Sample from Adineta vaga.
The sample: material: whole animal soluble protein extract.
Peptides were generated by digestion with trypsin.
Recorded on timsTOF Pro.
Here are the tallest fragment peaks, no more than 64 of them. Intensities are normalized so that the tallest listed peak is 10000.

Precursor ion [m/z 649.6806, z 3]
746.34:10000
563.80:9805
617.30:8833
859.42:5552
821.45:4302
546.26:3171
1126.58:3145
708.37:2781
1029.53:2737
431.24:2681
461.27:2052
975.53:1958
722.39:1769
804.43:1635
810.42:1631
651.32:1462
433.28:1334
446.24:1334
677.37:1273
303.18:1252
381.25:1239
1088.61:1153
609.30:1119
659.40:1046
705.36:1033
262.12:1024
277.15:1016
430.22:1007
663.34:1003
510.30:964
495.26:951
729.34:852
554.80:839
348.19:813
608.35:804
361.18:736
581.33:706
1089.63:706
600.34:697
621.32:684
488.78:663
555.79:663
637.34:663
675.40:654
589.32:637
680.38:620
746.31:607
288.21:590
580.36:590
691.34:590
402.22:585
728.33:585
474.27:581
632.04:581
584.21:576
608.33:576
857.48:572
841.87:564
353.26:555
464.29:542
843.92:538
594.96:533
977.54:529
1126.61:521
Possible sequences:
1. IYAIFNVPGLIEADQQR, probability 0.99
Elemental formula: C89H139N23O26
Precursor mass error: -3.2 ppm
Cleavages seen: 14 of 16
Protein: AIG1-type G domain-containing protein (EDS130_LOCUS36531, A0A815LEV1)
Position in protein: 60-76
Observed mass: 1946.020 Da
Ion assignments: 262.12 -> int(FN), 277.15 -> b_2+, 303.18 -> y_2+, 348.19 -> b_3+, 361.18 -> int(FNV), 381.25 -> int(PGLI), 430.22 -> y_7++, 431.24 -> y_3+, 433.28 -> a_4+, 461.27 -> b_4+, 474.27 -> int(IFNV), 495.26 -> int(YAIF), 510.30 -> int(PGLIE), 546.26 -> y_4+, 554.80 -> y_10-H2O++, 563.80 -> y_10++, 581.33 -> int(PGLIEA), 608.35 -> b_5+, 617.30 -> y_5+, 705.36 -> b_6-NH3+, 722.39 -> b_6+, 728.33 -> y_6-H2O+, 746.34 -> y_6+, 804.43 -> b_7-NH3+, 821.45 -> b_7+, 859.42 -> y_7+, 975.53 -> b_9+, 1029.53 -> y_9+, 1088.61 -> b_10+, 1126.58 -> y_10+